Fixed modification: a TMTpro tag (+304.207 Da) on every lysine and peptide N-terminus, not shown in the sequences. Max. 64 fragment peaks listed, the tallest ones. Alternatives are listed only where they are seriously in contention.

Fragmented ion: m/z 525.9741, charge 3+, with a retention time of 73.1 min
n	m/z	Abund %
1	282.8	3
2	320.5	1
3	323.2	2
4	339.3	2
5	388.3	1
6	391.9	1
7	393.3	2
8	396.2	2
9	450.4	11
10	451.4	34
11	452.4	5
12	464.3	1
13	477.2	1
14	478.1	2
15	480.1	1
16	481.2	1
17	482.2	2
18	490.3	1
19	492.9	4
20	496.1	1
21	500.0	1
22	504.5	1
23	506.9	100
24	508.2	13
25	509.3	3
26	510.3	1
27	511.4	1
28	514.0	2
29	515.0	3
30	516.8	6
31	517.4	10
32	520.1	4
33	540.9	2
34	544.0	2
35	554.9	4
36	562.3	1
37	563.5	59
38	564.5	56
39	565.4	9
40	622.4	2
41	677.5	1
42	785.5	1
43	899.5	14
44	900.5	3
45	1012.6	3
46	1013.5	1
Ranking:
1. MDAYNIIK, 98%
PTMs: only the fixed ones
Formula: C59[13C]14H120N12[15N]4O19S
Mass error: +1.1 ppm
Share of listed intensity explained: 80%
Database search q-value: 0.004
Precursor neutral mass: 1574.900 Da
Interpreted peaks: 506.9 [b6++], 563.5 [b7++], 564.5 [y2], 451.4 [y1], 899.5 [b5], 450.4 [b5++], 565.4 [y2 isotope], 452.4 [y1 isotope], 520.1 [precursor-H2O+++], 1012.6 [b6], 900.5 [b5 isotope], 282.8 [y2++], 393.3 [b4++], 785.5 [b4], 1013.5 [b6 isotope]

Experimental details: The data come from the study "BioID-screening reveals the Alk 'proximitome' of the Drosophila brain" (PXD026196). Sample species: Drosophila melanogaster. Sample conditions: material: larval brain; extract: streptavidin pull-down of biotinylated proteins. The digesting enzyme was trypsin. Spectra from Orbitrap Fusion Lumos, fragmentation method CID. Fragment m/z values are accurate only to about 0.5.